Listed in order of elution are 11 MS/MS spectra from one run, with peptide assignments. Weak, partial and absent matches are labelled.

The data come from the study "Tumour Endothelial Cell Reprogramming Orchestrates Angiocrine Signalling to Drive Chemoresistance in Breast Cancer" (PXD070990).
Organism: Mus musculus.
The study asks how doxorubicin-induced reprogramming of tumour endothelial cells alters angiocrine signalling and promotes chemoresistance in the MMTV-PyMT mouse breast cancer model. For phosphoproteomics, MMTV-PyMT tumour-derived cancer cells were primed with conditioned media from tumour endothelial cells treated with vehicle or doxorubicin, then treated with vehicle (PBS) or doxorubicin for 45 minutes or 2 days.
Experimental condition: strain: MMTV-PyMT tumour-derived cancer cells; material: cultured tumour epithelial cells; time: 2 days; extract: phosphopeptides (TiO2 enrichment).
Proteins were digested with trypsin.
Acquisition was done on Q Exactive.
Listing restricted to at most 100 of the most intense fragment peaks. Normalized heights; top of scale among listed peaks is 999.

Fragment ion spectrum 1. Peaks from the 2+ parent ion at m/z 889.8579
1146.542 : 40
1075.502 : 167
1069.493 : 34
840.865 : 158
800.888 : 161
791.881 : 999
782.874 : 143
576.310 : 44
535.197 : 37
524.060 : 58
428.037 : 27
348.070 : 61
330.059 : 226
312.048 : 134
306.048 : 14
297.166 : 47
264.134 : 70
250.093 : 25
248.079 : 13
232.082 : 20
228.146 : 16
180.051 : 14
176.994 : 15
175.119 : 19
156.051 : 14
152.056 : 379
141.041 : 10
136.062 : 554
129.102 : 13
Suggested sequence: RAS[Phospho]S[Phospho]AAPSGSGEAESVR
Match confidence: probable
Modifications: phosphorylation on S3 and phosphorylation on S4; Precursor error: -1.2 ppm; Backbone bonds with an ion: 4 of 16; Stretches of unproven order: R1-A2, S3-A5, P7-V16
Explained peaks: 175.119 = y1, 228.146 = b2, 297.166 = b3-H3PO4, 535.197 = b5-H3PO4, 840.865 = precursor-H3PO4++, 1075.502 = y11, 1146.542 = y12

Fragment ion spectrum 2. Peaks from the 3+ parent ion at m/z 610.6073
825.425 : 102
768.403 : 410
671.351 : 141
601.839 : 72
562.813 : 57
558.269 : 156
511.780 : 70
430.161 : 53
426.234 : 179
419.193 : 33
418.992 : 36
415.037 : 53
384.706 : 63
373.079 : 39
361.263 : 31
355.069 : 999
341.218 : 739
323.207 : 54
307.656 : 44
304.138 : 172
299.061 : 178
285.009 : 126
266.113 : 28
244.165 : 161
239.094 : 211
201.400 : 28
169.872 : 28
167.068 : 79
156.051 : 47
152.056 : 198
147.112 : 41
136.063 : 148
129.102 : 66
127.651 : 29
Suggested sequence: S[Phospho]PHVQTM[Oxidation]QGPLGC[Carbamidomethyl]PPK
Match confidence: probable
Not ruled out: SPHVQT[Phospho]M[Oxidation]QGPLGC[Carbamidomethyl]PPK (outside chance)
Modifications: phosphorylation on S1, oxidation on M7 and carbamidomethylation on C13; Precursor error: -0.0 ppm; Backbone bonds with an ion: 7 of 15; Stretches of unproven order: S1-Q8, G12-C13
Explained peaks under the best match: 129.102 = y1-H2O, 147.112 = y1, 244.165 = y2, 304.138 = b3-H3PO4, 323.207 = y3-H2O, 341.218 = y3, 384.706 = y7++, 430.161 = b7-H2O++, 558.269 = y5, 671.351 = y6, 768.403 = y7, 825.425 = y8

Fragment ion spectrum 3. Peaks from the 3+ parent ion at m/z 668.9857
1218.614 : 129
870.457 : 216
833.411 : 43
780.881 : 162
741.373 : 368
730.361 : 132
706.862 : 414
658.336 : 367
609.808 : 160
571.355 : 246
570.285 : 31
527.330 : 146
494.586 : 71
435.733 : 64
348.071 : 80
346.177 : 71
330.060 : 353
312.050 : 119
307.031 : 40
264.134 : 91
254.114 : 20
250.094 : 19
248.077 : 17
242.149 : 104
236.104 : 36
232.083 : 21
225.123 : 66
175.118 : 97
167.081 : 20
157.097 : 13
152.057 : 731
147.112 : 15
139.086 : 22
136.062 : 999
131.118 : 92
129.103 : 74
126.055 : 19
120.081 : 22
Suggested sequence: IQPSS[Phospho]PPPNHPSNHLFR
Match confidence: probable
Modifications: phosphorylation on S5; Precursor error: -0.7 ppm; Backbone bonds with an ion: 6 of 16; Stretches of unproven order: I1-Q2, P3-S5, P8-H10, P11-F16
Explained peaks: 120.081 = immonium F, 175.118 = y1, 225.123 = b2-NH3, 242.149 = b2, 435.733 = y7++, 609.808 = y10++, 658.336 = y11++, 706.862 = y12++, 741.373 = y13-H3PO4++, 833.411 = y15-H3PO4++, 870.457 = y7, 1218.614 = y10

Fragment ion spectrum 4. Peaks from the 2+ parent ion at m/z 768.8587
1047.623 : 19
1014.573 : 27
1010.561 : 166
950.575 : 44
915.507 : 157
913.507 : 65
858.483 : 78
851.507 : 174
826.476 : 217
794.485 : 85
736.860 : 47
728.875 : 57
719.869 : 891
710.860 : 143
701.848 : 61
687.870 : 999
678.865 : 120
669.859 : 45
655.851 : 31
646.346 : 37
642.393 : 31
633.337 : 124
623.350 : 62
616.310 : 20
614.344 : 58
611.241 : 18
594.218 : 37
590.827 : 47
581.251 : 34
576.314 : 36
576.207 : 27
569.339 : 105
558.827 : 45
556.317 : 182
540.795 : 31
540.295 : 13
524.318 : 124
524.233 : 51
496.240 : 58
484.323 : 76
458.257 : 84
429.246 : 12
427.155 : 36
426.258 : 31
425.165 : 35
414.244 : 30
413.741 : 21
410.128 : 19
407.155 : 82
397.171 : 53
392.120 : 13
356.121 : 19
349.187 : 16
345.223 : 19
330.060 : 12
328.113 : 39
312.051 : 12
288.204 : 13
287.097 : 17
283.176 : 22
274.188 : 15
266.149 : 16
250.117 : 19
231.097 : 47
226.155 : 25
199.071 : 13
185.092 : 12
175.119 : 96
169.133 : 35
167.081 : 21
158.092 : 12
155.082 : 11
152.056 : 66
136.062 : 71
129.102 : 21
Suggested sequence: [Acetyl]-SES[Phospho]PVGPKPTM[Oxidation]LR
Match confidence: secure
Modifications: acetylation on the N-terminus, phosphorylation on S3 and oxidation on M11; Precursor error: -1.7 ppm; Backbone bonds with an ion: 7 of 12; Stretches of unproven order: S1-S3, P7-K8, P9-M11
Explained peaks: 158.092 = y1-NH3, 175.119 = y1, 231.097 = a2, 283.176 = int. GPK, 288.204 = y2, 328.113 = b3-H3PO4, 425.165 = b4-H3PO4, 426.258 = y8-CH4SO++, 458.257 = y8++, 524.233 = b5-H3PO4, 524.318 = y10-CH4SO++, 556.317 = y10++, 569.339 = y5-CH4SO, 581.251 = b6-H3PO4, 590.827 = y11-H3PO4++, 616.310 = y5-NH3, 633.337 = y5, 719.869 = precursor-H3PO4++, 736.860 = precursor-CH4SO++, 794.485 = y7-CH4SO, 851.507 = y8-CH4SO, 858.483 = y7, 915.507 = y8, 950.575 = y9-CH4SO, 1014.573 = y9, 1047.623 = y10-CH4SO

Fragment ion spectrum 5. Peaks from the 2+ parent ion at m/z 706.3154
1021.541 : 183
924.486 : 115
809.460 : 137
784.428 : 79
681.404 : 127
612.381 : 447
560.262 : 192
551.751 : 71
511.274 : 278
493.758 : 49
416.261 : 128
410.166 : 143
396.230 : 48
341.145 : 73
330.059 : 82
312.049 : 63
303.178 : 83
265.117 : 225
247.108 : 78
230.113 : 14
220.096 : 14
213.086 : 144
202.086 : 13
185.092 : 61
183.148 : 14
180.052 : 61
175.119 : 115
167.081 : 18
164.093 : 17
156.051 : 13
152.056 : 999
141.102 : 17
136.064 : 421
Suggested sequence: EYPDQS[Phospho]PVLQR
Match confidence: secure
Modifications: phosphorylation on S6; Precursor error: -1.3 ppm; Backbone bonds with an ion: 5 of 10; Stretches of unproven order: E1-Y2, P3-S6, P7-V8
Explained peaks: 175.119 = y1, 185.092 = int. PD-CO, 213.086 = int. PD, 265.117 = a2, 303.178 = y2, 341.145 = int. PDQ, 416.261 = y3, 511.274 = y9-H3PO4++, 551.751 = y9-NH3++, 560.262 = y9++, 612.381 = y5, 681.404 = y6-H3PO4, 809.460 = y7-H3PO4, 924.486 = y8-H3PO4, 1021.541 = y9-H3PO4

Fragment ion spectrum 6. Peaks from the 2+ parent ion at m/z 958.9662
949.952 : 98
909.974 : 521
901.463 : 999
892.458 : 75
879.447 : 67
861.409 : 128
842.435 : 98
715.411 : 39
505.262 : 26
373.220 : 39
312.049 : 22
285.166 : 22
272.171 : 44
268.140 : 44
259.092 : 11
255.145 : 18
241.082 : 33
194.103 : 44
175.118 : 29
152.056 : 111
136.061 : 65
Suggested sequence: QRPAS[Phospho]LVQDTAPAETPR
Match confidence: probable
Modifications: phosphorylation on S5; Precursor error: +1.3 ppm; Backbone bonds with an ion: 5 of 16; Stretches of unproven order: Q1-R2, P3-D9, T10-E14
Explained peaks: 175.118 = y1, 255.145 = y2-NH3, 268.140 = b2-NH3, 272.171 = y2, 285.166 = b2, 373.220 = y3, 842.435 = y8, 909.974 = precursor-H3PO4++, 949.952 = precursor-H2O++

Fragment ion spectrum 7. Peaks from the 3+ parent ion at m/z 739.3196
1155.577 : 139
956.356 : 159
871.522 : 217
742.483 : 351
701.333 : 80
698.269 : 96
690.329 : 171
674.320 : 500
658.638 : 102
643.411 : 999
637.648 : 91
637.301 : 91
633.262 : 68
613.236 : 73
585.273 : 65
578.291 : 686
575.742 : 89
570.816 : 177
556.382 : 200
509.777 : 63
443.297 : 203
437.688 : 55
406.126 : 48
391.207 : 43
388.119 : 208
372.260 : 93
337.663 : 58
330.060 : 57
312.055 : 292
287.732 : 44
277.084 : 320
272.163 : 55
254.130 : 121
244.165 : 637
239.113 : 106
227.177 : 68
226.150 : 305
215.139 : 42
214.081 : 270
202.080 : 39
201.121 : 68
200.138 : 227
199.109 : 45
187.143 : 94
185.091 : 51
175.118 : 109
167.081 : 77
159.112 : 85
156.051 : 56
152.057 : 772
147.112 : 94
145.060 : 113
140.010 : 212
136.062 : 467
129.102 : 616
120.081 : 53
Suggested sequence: SGS[Phospho]PSDNSGAEEM[Oxidation]EVSLAKPK
Match confidence: probable
Modifications: phosphorylation on S3 and oxidation on M13; Precursor error: +0.8 ppm; Backbone bonds with an ion: 11 of 20; Stretches of unproven order: S1-G2, P4-E12
Explained peaks: 129.102 = y1-H2O, 145.060 = b2, 147.112 = y1, 214.081 = b3-H3PO4, 244.165 = y2, 312.055 = b3, 372.260 = y3, 406.126 = int. EEM[Oxidation], 443.297 = y4, 509.777 = y9++, 556.382 = y5, 643.411 = y6, 742.483 = y7, 871.522 = y8

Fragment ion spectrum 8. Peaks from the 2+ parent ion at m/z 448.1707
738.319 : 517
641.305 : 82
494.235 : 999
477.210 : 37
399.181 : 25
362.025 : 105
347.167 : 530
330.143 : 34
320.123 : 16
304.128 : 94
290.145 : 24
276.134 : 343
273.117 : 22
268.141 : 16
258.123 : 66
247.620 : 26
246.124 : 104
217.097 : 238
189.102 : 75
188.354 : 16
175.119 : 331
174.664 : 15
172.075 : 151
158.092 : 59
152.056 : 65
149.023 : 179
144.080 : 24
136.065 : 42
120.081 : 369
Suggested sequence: SS[Phospho]FFGDR
Match confidence: uncertain
Not ruled out: S[Phospho]SFFGDR (outside chance)
Explained peaks under the best match: 120.081 = immonium F, 158.092 = y1-NH3, 175.119 = y1, 247.620 = y4++, 273.117 = y2-NH3, 290.145 = y2, 304.128 = b3-H3PO4, 320.123 = int. FGD, 330.143 = y3-NH3, 347.167 = y3, 399.181 = precursor-H3PO4++, 477.210 = y4-NH3, 494.235 = y4, 641.305 = y5

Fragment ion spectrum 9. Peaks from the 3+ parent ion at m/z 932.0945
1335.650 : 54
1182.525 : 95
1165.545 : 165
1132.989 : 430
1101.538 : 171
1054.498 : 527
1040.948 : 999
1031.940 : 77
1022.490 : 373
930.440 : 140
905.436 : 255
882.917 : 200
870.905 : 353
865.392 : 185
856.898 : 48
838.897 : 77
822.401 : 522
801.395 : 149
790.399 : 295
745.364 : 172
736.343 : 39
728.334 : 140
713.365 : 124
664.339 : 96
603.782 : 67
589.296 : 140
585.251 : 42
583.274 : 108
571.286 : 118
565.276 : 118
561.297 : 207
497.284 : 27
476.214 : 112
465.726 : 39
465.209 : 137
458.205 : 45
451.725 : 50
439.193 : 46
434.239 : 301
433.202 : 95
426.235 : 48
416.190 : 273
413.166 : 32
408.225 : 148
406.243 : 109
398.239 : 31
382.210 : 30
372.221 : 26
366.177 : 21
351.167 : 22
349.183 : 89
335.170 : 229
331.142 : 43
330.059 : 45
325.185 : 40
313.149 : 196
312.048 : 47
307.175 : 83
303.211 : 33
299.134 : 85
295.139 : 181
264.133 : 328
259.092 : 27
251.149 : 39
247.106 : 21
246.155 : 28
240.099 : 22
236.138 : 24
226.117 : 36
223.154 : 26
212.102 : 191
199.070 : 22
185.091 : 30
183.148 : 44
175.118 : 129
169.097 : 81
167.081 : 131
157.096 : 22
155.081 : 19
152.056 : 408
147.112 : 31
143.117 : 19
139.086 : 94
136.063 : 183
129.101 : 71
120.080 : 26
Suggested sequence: LPNTYPNSPS[Phospho]PGPGGLGGSVHYATM[Oxidation]AR
Match confidence: probable
Modifications: phosphorylation on S10 and oxidation on M25; Precursor error: +1.2 ppm; Backbone bonds with an ion: 12 of 26; Stretches of unproven order: L1-N3, P6-S10, P11-G12, P13-G14, G15-L16, G17-V20, A23-M25
Explained peaks: 175.118 = y1, 183.148 = a2, 212.102 = int. GPG, 246.155 = y2, 295.139 = int. PNT-H2O, 299.134 = int. PNS, 307.175 = b3-H2O, 313.149 = int. PNT, 325.185 = b3, 366.177 = int. PGPGG, 382.210 = int. PGGLG, 398.239 = a4, 408.225 = b4-H2O, 426.235 = b4, 433.202 = y7++, 476.214 = int. PNTY, 565.276 = y5, 571.286 = b5-H2O, 583.274 = y11++, 589.296 = b5, 664.339 = y6-CH4SO, 713.365 = y15-CH4SO++, 728.334 = y6, 745.364 = y15++, 790.399 = y17-CH4SO++, 801.395 = y7-CH4SO, 822.401 = y17++, 856.898 = y18-H3PO4++, 865.392 = y7, 905.436 = y19-H3PO4++, 1054.498 = y22-H3PO4++, 1101.538 = y11-CH4SO, 1165.545 = y11, 1335.650 = y13

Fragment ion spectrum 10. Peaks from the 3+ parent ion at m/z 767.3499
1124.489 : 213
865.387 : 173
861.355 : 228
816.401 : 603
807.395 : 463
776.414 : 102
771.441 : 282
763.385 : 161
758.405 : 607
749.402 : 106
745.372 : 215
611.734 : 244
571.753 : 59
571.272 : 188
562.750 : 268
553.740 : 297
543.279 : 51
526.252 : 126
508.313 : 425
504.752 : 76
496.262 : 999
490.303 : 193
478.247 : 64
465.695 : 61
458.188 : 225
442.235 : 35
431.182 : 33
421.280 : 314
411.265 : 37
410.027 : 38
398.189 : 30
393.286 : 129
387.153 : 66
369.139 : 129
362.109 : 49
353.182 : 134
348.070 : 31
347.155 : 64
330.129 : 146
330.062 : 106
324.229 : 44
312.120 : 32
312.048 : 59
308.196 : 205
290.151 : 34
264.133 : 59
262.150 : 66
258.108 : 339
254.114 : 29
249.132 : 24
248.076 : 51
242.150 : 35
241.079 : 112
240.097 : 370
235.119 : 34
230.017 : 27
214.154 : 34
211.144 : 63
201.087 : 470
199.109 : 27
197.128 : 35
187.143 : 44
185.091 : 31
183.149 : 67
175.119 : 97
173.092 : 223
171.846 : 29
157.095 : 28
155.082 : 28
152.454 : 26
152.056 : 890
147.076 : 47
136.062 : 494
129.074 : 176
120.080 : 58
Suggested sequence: AEEQLPPLLSPPS[Phospho]PST[Phospho]PHSR
Match confidence: probable
Not ruled out: AEEQLPPLLSPPS[Phospho]PS[Phospho]TPHSR (outside chance)
Modifications: phosphorylation on S13 and phosphorylation on T16; Precursor error: -0.4 ppm; Backbone bonds with an ion: 9 of 19; Stretches of unproven order: A1-E2, P6-S10, P11-S13, P14-T16, P17-H18
Explained peaks under the best match: 173.092 = a2, 175.119 = y1, 201.087 = b2, 262.150 = y2, 290.151 = y5-H3PO4++, 308.196 = int. LPP, 312.120 = b3-H2O, 324.229 = int. PLL, 330.129 = b3, 362.109 = int. PPS[Phospho], 369.139 = int. EEQ-H2O, 387.153 = int. EEQ, 421.280 = int. LPPL, 431.182 = y7++, 458.188 = b4, 465.695 = y8-H3PO4++, 478.247 = y4-H2O, 496.262 = y4, 508.313 = int. PPLLS, 543.279 = a5, 562.750 = y10-H3PO4++, 571.272 = b5, 611.734 = y10++, 763.385 = y7-H3PO4, 816.401 = y15-H3PO4++, 861.355 = y7, 865.387 = y15++, 1124.489 = y10-H3PO4

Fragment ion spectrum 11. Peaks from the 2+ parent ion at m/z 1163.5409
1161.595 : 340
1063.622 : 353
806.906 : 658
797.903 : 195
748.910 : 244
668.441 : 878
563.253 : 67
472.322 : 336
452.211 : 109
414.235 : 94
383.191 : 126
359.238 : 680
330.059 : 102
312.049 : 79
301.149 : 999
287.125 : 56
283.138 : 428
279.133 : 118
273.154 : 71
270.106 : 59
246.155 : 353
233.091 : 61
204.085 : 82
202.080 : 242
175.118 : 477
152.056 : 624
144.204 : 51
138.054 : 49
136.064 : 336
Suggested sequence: NSVLSDPGLDS[Phospho]PQTS[Phospho]PVILAR
Match confidence: probable
Not ruled out: NSVLSDPGLDS[Phospho]PQT[Phospho]SPVILAR (outside chance)
Modifications: phosphorylation on S11 and phosphorylation on S15; Precursor error: +0.8 ppm; Backbone bonds with an ion: 9 of 20; Stretches of unproven order: N1-S2, S5-S11, P12-S15, P16-V17
Explained peaks under the best match: 175.118 = y1, 202.080 = b2, 246.155 = y2, 270.106 = int. DPG, 273.154 = a3, 283.138 = b3-H2O, 301.149 = b3, 359.238 = y3, 383.191 = int. DPGL, 414.235 = b4, 472.322 = y4, 668.441 = y6, 806.906 = y15-H3PO4++, 1063.622 = y10-H3PO4, 1161.595 = y10